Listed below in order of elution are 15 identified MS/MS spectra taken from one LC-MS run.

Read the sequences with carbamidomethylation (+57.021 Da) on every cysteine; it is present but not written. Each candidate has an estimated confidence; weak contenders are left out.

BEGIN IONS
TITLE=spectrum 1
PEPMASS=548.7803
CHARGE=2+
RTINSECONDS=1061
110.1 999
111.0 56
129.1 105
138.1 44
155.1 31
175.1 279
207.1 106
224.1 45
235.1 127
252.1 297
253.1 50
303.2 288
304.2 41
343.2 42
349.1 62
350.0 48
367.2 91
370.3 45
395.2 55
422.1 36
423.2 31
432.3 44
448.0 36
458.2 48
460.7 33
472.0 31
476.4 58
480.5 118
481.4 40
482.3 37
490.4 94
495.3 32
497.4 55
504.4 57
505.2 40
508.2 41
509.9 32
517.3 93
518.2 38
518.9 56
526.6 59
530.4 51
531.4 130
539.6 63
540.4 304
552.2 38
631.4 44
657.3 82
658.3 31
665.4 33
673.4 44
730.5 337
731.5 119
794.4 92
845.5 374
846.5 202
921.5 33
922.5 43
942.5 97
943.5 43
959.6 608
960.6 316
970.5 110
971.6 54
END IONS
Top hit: HNDGGALEKR
Conf.: high
Precursor error: +3.6 ppm | Protein: Mitochondrial RNA binding complex 1 subunit (Tb04.1D20.380, Q57Y19) | Protein's organism: Trypanosoma brucei
Peak annotations: y1 175.1 | a2 224.1 | b2-NH3 235.1 | b2 252.1 | y2 303.2 | b3-H2O 349.1 | b3 367.2 | y3 432.3 | y9(2+) 480.5 | b6 552.2 | b7 665.4 | y6 673.4 | y7 730.5 | y7+i 731.5 | b8 794.4 | y8 845.5 | y8+i 846.5 | b9 922.5 | y9-NH3 942.5 | y9-NH3+i 943.5 | y9 959.6 | y9+i 960.6

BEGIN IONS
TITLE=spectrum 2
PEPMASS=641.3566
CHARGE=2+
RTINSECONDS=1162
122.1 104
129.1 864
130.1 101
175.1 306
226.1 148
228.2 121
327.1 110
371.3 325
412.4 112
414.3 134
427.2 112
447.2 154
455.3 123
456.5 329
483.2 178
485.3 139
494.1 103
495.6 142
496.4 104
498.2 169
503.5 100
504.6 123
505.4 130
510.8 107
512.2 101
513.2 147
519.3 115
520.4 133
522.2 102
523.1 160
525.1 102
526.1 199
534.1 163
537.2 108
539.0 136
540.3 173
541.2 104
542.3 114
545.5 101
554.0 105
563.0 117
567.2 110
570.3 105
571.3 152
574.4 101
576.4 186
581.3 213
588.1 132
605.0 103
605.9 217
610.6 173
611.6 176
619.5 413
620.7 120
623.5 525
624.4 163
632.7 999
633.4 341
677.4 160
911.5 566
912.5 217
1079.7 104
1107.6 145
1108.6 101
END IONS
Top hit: ITRPHGTSGTVR
Conf.: high
Precursor error: +2.9 ppm | Protein: 60S ribosomal protein L35A, putative (Tb04.1H19.150, Q584G9) | Protein's organism: Trypanosoma brucei
Peak annotations: y1 175.1 | b3 371.3 | y4-H2O 414.3 | y9(2+) 456.5 | y5 519.3 | parent-H2O(2+) 632.7 | y7 677.4 | y9 911.5 | y9+i 912.5 | b11 1107.6 | b11+i 1108.6

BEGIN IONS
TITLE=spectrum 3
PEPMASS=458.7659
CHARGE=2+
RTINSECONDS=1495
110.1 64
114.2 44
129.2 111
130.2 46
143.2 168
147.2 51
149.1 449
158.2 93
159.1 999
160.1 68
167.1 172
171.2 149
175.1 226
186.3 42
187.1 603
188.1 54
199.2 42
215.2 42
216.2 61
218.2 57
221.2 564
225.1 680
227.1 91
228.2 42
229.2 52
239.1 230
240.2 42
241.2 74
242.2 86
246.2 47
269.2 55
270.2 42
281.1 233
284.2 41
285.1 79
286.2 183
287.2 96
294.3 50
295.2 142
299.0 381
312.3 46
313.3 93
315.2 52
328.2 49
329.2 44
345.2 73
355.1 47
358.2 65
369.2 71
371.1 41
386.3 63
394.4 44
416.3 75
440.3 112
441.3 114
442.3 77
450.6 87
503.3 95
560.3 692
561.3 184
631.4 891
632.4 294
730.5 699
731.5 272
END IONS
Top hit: SVVAGSAVAR
Conf.: high
Precursor error: +3.8 ppm | Protein: Uncharacterized protein (Tb10.70.3940, Q38BP8) | Protein's organism: Trypanosoma brucei
Peak annotations: y1-NH3 158.2 | a2 159.1 | y1 175.1 | b2 187.1 | y2-NH3 229.2 | y2 246.2 | b3 286.2 | y3-NH3 328.2 | y3 345.2 | a5 386.3 | y4 416.3 | y5 503.3 | y6 560.3 | y6+i 561.3 | y7 631.4 | y7+i 632.4 | y8 730.5 | y8+i 731.5

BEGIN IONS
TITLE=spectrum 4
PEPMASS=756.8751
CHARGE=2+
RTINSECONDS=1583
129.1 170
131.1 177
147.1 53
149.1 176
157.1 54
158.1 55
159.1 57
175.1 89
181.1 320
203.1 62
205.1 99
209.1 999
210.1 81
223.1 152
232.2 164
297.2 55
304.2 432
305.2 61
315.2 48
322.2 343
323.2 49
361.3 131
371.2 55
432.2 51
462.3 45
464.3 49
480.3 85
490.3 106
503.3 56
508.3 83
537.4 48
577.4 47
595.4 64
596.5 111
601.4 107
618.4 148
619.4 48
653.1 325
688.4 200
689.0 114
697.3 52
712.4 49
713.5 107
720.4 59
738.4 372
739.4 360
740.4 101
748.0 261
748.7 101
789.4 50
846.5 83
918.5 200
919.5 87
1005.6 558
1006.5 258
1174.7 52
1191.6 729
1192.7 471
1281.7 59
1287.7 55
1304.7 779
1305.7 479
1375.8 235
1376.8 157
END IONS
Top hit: HALWSYHKEEGR
Conf.: high
Precursor error: +5.7 ppm | Protein: Uncharacterized protein (Tb05.26K5.220, Q57ZW9) | Protein's organism: Trypanosoma brucei
Peak annotations: y1-H2O 157.1 | y1-NH3 158.1 | imm W 159.1 | y1 175.1 | a2 181.1 | b2 209.1 | y2 232.2 | b3-H2O 304.2 | b3 322.2 | y3 361.3 | a4 480.3 | y4 or b4-H2O 490.3 | b4 508.3 | b5-H2O 577.4 | b5 595.4 | y9(2+) 596.5 | y5-NH3 601.4 | y5 618.4 | y5+i 619.4 | y10(2+) 653.1 | y11(2+) 688.4 | y6-NH3 738.4 | parent-H2O(2+) 748.0 | parent-NH3(2+) 748.7 | y7 918.5 | y7+i 919.5 | y8 1005.6 | y9-NH3 1174.7 | y9 1191.6 | y9+i 1192.7 | b10 1281.7 | y10-NH3 1287.7 | y10 1304.7 | y10+i 1305.7 | y11 1375.8 | y11+i 1376.8

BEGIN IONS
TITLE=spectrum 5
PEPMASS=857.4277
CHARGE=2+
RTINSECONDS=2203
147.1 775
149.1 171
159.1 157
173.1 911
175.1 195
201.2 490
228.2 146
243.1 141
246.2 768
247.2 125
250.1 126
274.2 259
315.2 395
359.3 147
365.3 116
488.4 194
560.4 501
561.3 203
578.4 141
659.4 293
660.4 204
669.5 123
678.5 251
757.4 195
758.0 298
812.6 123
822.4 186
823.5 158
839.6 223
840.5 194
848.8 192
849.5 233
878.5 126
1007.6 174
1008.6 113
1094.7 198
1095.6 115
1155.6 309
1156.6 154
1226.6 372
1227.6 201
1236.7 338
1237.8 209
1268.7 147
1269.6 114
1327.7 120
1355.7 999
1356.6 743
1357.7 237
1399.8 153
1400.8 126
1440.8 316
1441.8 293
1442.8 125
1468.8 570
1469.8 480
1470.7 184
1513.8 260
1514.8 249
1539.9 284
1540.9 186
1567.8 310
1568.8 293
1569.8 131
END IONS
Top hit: TVNYGQERYDEIVK
Conf.: high
Precursor error: +2.3 ppm
Peak annotations: y1 147.1 | a2 173.1 | b2 201.2 | y2-H2O 228.2 | y2 246.2 | b3 315.2 | y3 359.3 | y4 488.4 | b11(2+) 678.5 | y12(2+) 757.4 | parent-H2O(2+) 848.8 | b10 1226.6 | b10+i 1227.6 | y10 1236.7 | y10+i 1237.8 | a11 1327.7 | b11 1355.7 | b11+i 1356.6 | y11 1399.8 | y11+i 1400.8 | b12 1468.8 | b12+i 1469.8 | y12 1513.8 | y12+i 1514.8 | b13 1567.8 | b13+i 1568.8

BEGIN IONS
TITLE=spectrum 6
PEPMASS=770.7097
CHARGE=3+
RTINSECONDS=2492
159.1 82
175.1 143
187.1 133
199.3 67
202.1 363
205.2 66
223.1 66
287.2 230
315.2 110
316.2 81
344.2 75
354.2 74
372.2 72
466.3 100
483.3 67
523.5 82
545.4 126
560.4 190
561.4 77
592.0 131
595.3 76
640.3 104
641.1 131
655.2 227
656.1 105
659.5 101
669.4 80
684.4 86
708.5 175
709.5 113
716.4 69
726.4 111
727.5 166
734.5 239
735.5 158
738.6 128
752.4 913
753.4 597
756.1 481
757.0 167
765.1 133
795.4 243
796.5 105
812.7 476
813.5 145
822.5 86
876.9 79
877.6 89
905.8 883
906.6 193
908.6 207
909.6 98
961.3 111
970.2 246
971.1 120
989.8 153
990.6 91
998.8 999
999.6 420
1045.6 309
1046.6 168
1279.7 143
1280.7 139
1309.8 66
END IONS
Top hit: SGGLGEGELGSSPHHLSLEQYR
Conf.: high
Precursor error: +1.6 ppm | Protein: Fe2OG dioxygenase domain-containing protein (Tb11.01.2740, Q383I2) | Protein's organism: Trypanosoma brucei
Peak annotations: y1 175.1 | b3 202.1 | a4 287.2 | b4 315.2 | b5-H2O 354.2 | b5 372.2 | y3 466.3 | b6-H2O 483.3 | y8(2+) 523.5 | y9(2+) 592.0 | y4 595.3 | b8-H2O 669.4 | y5 708.5 | y12(2+) 727.5 | y13(2+) 756.1 | parent-H2O(3+) 765.1 | y6 795.4 | y6+i 796.5 | y14(2+) 812.7 | y15(2+) 876.9 | y16(2+) 905.8 | y7 908.6 | y7+i 909.6 | y17-H2O(2+) 961.3 | y17(2+) 970.2 | y18-H2O(2+) 989.8 | y18(2+) 998.8 | y8 1045.6 | y8+i 1046.6 | y10 1279.7 | y10+i 1280.7

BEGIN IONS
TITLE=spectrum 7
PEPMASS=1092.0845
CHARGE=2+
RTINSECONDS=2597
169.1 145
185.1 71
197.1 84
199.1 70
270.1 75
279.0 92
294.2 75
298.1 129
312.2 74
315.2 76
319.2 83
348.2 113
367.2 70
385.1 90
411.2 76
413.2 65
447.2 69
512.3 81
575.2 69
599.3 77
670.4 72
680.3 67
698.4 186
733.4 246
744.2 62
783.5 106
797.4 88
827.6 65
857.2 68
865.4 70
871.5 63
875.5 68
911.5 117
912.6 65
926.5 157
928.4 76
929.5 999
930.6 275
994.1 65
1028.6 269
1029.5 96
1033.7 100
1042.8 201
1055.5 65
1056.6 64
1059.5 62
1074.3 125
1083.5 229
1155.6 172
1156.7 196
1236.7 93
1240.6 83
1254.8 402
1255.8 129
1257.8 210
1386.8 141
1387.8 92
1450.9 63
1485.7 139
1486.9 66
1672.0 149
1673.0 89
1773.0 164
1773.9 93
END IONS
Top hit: VPTLTGEVETKVPVGTQQGDK
Conf.: high
Precursor error: +2.9 ppm | Protein: Chaperone protein DNAJ, putative (Tb09.211.0330, Q38EC6) | Protein's organism: Trypanosoma brucei
Peak annotations: a2 169.1 | b2 197.1 | a3 270.1 | b3 298.1 | y3 319.2 | b4 411.2 | y4 447.2 | b5 512.3 | y5 575.2 | a7 670.4 | b7-H2O 680.3 | b7 698.4 | y7 733.4 | b8 797.4 | y16-H2O(2+) 827.6 | y9-H2O 911.5 | b9 926.5 | y9 929.5 | y9+i 930.6 | y19(2+) 994.1 | y10 1028.6 | y10+i 1029.5 | y20-H2O(2+) 1033.7 | y20(2+) 1042.8 | parent-H2O(2+) 1083.5 | b11 1155.6 | y11 1156.7 | b12-H2O 1236.7 | y12-NH3 1240.6 | b12 1254.8 | b12+i 1255.8 | y12 1257.8 | y13 1386.8 | y13+i 1387.8 | b14 1450.9 | y14 1485.7 | y14+i 1486.9 | y16 1672.0 | y16+i 1673.0 | y17 1773.0 | y17+i 1773.9

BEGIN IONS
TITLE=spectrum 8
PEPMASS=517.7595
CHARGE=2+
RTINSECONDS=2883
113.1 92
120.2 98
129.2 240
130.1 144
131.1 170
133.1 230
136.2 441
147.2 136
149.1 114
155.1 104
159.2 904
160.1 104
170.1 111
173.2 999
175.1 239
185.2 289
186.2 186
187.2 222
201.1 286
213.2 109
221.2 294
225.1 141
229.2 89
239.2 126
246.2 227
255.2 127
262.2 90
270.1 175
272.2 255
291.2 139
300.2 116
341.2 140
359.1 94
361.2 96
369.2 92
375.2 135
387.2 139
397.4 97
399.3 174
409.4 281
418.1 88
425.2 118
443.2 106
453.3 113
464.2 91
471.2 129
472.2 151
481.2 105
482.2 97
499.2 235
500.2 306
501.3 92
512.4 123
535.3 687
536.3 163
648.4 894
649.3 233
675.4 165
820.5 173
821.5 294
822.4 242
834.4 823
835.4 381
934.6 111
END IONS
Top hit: SLWLCEAR
Conf.: high
Precursor error: +2.8 ppm | Protein: Piwi-like protein 1 (Tb10.70.5520, Q38C22) | Protein's organism: Trypanosoma brucei
Peak annotations: imm W 159.2 | a2 173.2 | y1 175.1 | b2 201.1 | y2-NH3 229.2 | y2 246.2 | b3-H2O 369.2 | y3 375.2 | b3 387.2 | b4 500.2 | b4+i 501.3 | y4 535.3 | y4+i 536.3 | y5 648.4 | y5+i 649.3 | y6 834.4 | y6+i 835.4

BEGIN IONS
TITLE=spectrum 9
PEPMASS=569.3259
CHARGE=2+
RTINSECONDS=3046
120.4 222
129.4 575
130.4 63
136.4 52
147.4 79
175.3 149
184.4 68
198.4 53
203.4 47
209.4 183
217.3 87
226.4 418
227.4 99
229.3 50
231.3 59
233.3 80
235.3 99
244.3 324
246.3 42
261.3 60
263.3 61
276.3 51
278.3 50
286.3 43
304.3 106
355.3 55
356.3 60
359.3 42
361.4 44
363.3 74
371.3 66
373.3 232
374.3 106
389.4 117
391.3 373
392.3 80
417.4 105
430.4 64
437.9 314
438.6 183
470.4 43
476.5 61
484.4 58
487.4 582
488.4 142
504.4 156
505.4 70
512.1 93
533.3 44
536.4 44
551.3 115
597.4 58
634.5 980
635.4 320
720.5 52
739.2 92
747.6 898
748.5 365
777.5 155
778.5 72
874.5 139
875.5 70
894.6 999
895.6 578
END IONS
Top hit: DKFLFGAIAR
Conf.: high
Precursor error: +2.7 ppm | Protein: RNA-editing substrate-binding complex 6 protein domain-containing protein (Tb05.26K5.120, Q57ZX7) | Protein's organism: Trypanosoma brucei
Peak annotations: imm F 120.4 | y1 175.3 | y2-NH3 229.3 | b2 or y5(2+) 244.3 | y2 246.3 | y3 359.3 | a3 363.3 | b3-H2O 373.3 | b3 391.3 | b3+i 392.3 | y4 430.4 | y5-NH3 470.4 | a4 476.5 | y5 487.4 | y5+i 488.4 | b4 504.4 | b4+i 505.4 | y9(2+) 512.1 | y6 634.5 | y6+i 635.4 | y7 747.6 | y7+i 748.5 | b8-H2O 874.5 | y8 894.6 | y8+i 895.6

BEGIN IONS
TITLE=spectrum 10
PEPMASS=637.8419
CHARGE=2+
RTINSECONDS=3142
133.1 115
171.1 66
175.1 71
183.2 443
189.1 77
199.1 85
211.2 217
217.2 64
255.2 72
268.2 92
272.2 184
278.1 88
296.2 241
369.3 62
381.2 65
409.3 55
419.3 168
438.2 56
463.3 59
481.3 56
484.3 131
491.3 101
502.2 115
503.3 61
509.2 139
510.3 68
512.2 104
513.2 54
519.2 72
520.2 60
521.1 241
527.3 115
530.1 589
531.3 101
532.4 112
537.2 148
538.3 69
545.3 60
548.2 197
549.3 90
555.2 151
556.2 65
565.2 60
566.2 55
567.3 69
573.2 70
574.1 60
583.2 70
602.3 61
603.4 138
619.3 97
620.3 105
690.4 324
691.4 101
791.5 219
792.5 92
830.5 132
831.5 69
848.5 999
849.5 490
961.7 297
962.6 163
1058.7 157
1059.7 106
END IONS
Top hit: ESPLGTSALFPR
Conf.: high
Precursor error: +2.0 ppm | Protein: Uncharacterized protein (Tb08.10K10.250, Q57YT8) | Protein's organism: Trypanosoma brucei
Peak annotations: y1 175.1 | a2 189.1 | b2-H2O 199.1 | b2 217.2 | y2-NH3 255.2 | y2 272.2 | b3-H2O 296.2 | b4-H2O 409.3 | y3 419.3 | y9(2+) 481.3 | b5 484.3 | y10(2+) 530.1 | y4 532.4 | b6-H2O 567.3 | y5 603.4 | y6 690.4 | y6+i 691.4 | y7 791.5 | y7+i 792.5 | y8-H2O 830.5 | y8 848.5 | y8+i 849.5 | y9 961.7 | y9+i 962.6 | y10 1058.7 | y10+i 1059.7

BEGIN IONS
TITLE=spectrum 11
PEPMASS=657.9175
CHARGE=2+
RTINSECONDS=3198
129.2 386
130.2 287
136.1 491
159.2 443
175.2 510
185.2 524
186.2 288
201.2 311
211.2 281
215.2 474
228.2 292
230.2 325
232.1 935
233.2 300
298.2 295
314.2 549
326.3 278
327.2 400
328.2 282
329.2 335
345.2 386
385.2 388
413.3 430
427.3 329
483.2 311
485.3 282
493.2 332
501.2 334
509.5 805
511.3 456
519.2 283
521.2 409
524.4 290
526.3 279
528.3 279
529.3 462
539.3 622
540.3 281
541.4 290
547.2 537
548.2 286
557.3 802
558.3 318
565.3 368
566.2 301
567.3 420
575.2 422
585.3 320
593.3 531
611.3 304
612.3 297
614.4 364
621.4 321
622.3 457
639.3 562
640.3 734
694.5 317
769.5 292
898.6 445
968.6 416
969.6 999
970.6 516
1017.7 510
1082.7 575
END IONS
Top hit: IALPLIHPALTR
Conf.: fairly high
Precursor error: +1.6 ppm | Protein: CCHC-type domain-containing protein (28H13.350, Q586W3) | Protein's organism: Trypanosoma brucei
Peak annotations: y1 175.2 | b2 185.2 | b3 298.2 | y9(2+) 509.5 | y5 557.3 | y5+i 558.3 | b6 621.4 | y6 694.5 | y9 1017.7

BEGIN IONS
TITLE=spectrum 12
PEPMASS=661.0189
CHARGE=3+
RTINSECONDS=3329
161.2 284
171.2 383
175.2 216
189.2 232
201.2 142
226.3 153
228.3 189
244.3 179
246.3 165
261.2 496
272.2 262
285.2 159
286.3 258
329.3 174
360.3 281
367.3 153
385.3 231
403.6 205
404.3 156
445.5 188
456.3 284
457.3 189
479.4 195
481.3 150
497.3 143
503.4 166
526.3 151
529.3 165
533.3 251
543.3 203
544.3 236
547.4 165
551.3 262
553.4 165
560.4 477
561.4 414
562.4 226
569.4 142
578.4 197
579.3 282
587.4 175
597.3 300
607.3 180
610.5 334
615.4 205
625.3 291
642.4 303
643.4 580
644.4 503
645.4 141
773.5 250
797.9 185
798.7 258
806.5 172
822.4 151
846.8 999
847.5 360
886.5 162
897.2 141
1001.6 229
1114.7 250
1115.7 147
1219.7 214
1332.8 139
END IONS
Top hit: TSTPPFHVLDLEGNIVNK
Conf.: high
Precursor error: +1.6 ppm | Protein: 2-oxoisovalerate dehydrogenase subunit alpha (Tb10.70.7550, Q38CH4) | Protein's organism: Trypanosoma brucei
Peak annotations: a2 161.2 | b2-H2O 171.2 | b2 189.2 | y2 261.2 | b3-H2O 272.2 | y3 360.3 | y4-NH3 or a5 456.3 | y5-H2O 569.4 | y5 587.4 | y11(2+) 607.3 | y6 644.4 | y6+i 645.4 | y7 773.5 | y14(2+) 797.9 | y15(2+) 846.8 | y8 886.5 | y16(2+) 897.2 | y9 1001.6 | y10 1114.7 | y10+i 1115.7 | y12-H2O 1332.8

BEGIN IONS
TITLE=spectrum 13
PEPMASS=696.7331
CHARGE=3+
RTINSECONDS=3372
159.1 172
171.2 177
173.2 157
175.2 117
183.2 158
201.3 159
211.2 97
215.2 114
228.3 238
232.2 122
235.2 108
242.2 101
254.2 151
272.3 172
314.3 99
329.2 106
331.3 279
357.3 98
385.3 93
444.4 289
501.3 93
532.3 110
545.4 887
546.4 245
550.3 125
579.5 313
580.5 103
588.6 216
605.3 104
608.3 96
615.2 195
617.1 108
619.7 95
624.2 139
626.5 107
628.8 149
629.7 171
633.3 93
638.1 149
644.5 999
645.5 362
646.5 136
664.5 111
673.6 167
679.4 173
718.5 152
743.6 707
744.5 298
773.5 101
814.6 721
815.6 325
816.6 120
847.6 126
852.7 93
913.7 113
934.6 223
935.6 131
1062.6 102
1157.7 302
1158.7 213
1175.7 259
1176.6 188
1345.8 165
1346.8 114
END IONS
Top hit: LSALPHVESPGSVAVVTLVGR
Conf.: high
Precursor error: +1.7 ppm | Protein: Uncharacterized protein (Tb06.4M18.550, Q584T7) | Protein's organism: Trypanosoma brucei
Peak annotations: a2 173.2 | y1 175.2 | b2-H2O 183.2 | b2 201.3 | y2-NH3 215.2 | y2 232.2 | b3-H2O 254.2 | b3 272.3 | y3-NH3 314.3 | y3 331.3 | a4 357.3 | b4 385.3 | y4 444.4 | y5 545.4 | y5+i 546.4 | b12-H2O(2+) 579.5 | b12(2+) 588.6 | y6-H2O 626.5 | b13(2+) 638.1 | y6 644.5 | y6+i 645.5 | b14-H2O(2+) 664.5 | b14(2+) 673.6 | b7 718.5 | y7 743.6 | y7+i 744.5 | y8 814.6 | y8+i 815.6 | b8 847.6 | y17(2+) 852.7 | y9 913.7 | b9 934.6 | b9+i 935.6 | b12-H2O 1157.7 | b12-H2O+i 1158.7 | b12 1175.7 | b12+i 1176.6 | b14 1345.8 | b14+i 1346.8

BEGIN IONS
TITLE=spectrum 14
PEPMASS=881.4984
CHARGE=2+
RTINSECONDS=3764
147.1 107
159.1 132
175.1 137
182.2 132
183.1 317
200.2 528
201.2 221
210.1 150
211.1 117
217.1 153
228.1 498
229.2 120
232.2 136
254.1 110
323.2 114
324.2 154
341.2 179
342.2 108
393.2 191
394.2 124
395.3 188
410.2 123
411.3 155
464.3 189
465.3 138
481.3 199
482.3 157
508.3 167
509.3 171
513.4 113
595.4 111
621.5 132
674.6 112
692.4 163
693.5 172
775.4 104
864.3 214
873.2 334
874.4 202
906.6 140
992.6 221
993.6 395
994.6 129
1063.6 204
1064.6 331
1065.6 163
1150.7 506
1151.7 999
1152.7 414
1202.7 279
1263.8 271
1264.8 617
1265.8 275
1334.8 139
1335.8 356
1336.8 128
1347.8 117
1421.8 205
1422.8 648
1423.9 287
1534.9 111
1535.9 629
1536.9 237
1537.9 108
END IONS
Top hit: QVLSALSASNVALLYGR
Conf.: high
Precursor error: +2.1 ppm | Protein: Dihydrolipoamide dehydrogenase, point mutation (Tb08.10K10.200, Q57YU0) | Protein's organism: Trypanosoma brucei
Peak annotations: y1 175.1 | a2 200.2 | b2-H2O 210.1 | b2 228.1 | y2 232.2 | b3-H2O 323.2 | b3-NH3 324.2 | b3 341.2 | y3 395.3 | b4-H2O 410.2 | b4-NH3 411.3 | b5-H2O 481.3 | y4 508.3 | b6-NH3 595.4 | y5 621.5 | y6 692.4 | y9 992.6 | y10 1063.6 | y11 1150.7 | y12 1263.8 | y13 1334.8 | y14 1421.8 | y15 1534.9

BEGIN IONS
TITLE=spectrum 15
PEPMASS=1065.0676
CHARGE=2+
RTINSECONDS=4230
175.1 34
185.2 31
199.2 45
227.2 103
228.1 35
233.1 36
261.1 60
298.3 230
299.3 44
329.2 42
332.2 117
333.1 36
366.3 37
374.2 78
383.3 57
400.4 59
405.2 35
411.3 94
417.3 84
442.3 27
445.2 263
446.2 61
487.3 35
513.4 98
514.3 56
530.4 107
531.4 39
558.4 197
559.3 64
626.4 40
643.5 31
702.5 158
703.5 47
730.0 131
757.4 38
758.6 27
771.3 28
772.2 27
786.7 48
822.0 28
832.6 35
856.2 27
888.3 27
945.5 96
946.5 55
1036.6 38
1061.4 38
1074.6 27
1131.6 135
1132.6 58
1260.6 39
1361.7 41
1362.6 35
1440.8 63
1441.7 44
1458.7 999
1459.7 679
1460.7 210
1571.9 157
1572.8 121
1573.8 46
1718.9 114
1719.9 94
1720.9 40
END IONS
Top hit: LLALFLPTEGEGGEPSLTER
Conf.: high
Precursor error: +7.3 ppm | Protein: Dynein heavy chain, putative (Tb03.27F10.490, Q57WX6) | Protein's organism: Trypanosoma brucei
Peak annotations: y1 175.1 | a2 199.2 | b2 227.2 | b3 298.3 | a4 383.3 | y3 405.2 | b4 411.3 | a5 530.4 | b5 558.4 | b5+i 559.3 | a6 643.5 | y6 702.5 | y6+i 703.5 | y14(2+) 730.0 | y15(2+) 786.7 | y9 945.5 | y9+i 946.5 | y10 1074.6 | y11 1131.6 | y11+i 1132.6 | y12 1260.6 | y13 1361.7 | y13+i 1362.6 | y14-H2O 1440.8 | y14 1458.7 | y14+i 1459.7 | y15 1571.9 | y15+i 1572.8 | y16 1718.9 | y16+i 1719.9

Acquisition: The sample was taken from Trypanosoma brucei. The study asks how the organizer protein RESC14 shapes protein interactions within the RNA editing substrate binding complex in Trypanosoma brucei mitochondria. RESC6 and RESC8 were TurboID-tagged in a RESC14 RNAi background, biotinylated mitochondrial proteins were pulled down with streptavidin, and the parental 29-13 cells served as the negative control. Recorded for this sample: strain: procyclic form 29-13; material: mitochondrial extract; extract: streptavidin pulldown of biotinylated proteins; genotype: RESC6-TurboID, RESC14 RNAi. For digestion, trypsin was used. Spectra were acquired by HCD fragmentation; the instrument was Orbitrap Fusion Lumos. Fragment masses are of low resolution, good to about 0.5 m/z.